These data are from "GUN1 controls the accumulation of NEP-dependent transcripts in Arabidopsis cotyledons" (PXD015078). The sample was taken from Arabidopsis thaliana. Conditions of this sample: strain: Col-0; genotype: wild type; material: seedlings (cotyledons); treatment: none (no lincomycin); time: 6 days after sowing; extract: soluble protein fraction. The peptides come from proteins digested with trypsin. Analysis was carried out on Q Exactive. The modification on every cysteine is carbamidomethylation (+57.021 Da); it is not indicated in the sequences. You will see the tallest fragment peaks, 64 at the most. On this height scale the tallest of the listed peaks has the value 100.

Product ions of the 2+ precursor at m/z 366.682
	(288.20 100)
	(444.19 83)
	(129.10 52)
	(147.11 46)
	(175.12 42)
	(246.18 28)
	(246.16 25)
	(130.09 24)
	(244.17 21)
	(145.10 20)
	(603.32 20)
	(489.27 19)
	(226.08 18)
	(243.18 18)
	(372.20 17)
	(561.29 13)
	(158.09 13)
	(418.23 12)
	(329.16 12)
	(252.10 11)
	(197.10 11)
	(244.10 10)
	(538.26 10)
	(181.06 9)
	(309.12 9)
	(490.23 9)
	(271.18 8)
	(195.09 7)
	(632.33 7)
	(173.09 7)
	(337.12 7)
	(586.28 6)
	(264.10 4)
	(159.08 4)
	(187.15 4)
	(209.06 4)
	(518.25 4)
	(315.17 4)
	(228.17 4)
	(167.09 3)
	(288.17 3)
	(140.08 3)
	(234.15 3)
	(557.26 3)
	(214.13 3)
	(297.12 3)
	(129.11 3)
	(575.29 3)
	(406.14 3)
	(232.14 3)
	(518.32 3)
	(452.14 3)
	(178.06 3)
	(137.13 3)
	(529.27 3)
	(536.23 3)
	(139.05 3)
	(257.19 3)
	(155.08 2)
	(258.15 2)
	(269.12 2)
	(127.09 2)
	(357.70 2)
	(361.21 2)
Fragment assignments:
mz,ion
147.11,y1+
246.18,y2+
361.21,y3+
418.23,y4+
489.27,y5+
603.32,y6+
244.10,b2+
129.10,y1-H2O+
130.09,y1-NH3+
228.17,y2-H2O+
586.28,y6-NH3+
226.08,b2-H2O+
297.12,b3-H2O+
Top hit: ENAGDVK
Estimated probability: 99%
Next best: -
Modifications: none; Share of listed intensity explained: 31%; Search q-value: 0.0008; Neutral mass: 731.349 Da